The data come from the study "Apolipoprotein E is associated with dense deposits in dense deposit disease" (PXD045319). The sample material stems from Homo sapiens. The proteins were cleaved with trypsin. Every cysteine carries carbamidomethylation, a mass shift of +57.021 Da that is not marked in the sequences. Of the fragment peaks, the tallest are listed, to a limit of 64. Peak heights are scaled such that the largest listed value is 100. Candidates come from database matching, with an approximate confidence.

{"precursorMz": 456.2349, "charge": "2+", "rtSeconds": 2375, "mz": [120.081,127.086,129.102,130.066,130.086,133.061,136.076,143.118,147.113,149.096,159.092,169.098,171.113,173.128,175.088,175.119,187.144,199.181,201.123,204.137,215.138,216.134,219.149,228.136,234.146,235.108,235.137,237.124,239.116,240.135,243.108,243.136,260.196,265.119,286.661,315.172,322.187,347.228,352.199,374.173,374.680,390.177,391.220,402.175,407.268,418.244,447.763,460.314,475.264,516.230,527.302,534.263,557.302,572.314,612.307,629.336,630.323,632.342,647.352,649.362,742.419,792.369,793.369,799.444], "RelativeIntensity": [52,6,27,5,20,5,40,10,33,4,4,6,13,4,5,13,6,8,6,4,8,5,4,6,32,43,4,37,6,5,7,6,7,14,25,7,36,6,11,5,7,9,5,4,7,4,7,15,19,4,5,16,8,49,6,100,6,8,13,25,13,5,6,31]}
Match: TYLPDFR (moderate, 80%)
Peak annotations: 629.336 is y5-H2O; 120.081 is imm F; 136.076 is imm Y; 237.124 is a2; 322.187 is y2; 534.263 is y4; 265.119 is b2; 647.352 is y5; 175.119 is y1; 315.172 is y5-H2O^2; 630.323 is y5-NH3
Likely co-fragmented peptide: ITHYNYLILSK (3+, m/z 455.59): 147.113 is y1; 215.138 is b2; 234.146 is y2; 347.228 is y3; 352.199 is b3; 460.314 is y4; 792.369 is b6